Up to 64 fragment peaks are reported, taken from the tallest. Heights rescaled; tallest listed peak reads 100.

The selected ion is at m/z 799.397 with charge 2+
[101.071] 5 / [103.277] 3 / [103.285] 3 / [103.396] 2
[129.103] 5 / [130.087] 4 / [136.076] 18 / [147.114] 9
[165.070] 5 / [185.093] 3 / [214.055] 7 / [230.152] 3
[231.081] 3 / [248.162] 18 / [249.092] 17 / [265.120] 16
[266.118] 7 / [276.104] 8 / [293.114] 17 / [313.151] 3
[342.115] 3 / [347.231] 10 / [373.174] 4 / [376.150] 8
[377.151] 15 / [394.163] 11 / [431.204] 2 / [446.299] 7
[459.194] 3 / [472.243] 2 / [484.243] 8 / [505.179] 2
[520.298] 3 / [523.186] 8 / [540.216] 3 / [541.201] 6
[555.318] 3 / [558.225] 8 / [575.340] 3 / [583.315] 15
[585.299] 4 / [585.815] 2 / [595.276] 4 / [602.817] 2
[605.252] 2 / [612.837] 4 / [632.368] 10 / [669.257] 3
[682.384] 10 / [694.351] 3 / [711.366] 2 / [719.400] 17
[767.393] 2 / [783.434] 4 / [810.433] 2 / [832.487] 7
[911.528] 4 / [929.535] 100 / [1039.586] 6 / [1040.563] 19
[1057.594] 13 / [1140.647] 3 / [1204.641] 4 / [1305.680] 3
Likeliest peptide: YETM[Oxidation]QPLSGEVVTK (confident)
Elemental formula: C69H112N16O25S
Share of listed intensity explained: 80%
Cleavages seen: 12 of 13
From protein: Protein PET117, mitochondrial (PET117, Q02771)
Protein's organism: Saccharomyces cerevisiae
Ions assigned: immonium Q (101.071), y1-H2O (129.103), y1-NH3 (130.087), immonium Y (136.076), y1 (147.114), y2-H2O (230.152), internal TM[Oxidation]-H2O (231.081), y2 (248.162), internal TM[Oxidation] (249.092), a2 (265.120), internal M[Oxidation]Q (276.104), b2 (293.114), y3 (347.231), internal SGEV (373.174), b3-H2O (376.150), internal TM[Oxidation]Q (377.151), b3 (394.163), y4 (446.299), internal PLSGE (484.243), y10-H2O^2 (520.298), b4-H2O (523.186), b4 (541.201), y5 (575.340), internal PLSGEV (583.315), y11^2 (602.817), y6 (632.368), b5 (669.257), y7 (719.400), precursor-CH4SO^2 (767.393), y8 (832.487), y9-H2O (911.528), y9 (929.535), y10-H2O (1039.586), y10-NH3 (1040.563), y10 (1057.594), y11 (1204.641), y12 (1305.680)

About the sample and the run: Sample organism: Saccharomyces cerevisiae. Recorded for this sample: material: mitochondria; genotype: fmp40 deletion; method: Orbitrap Exploris 480, DDA positive mode. The protein sample was treated with trypsin for digestion. Spectra were acquired by HCD fragmentation.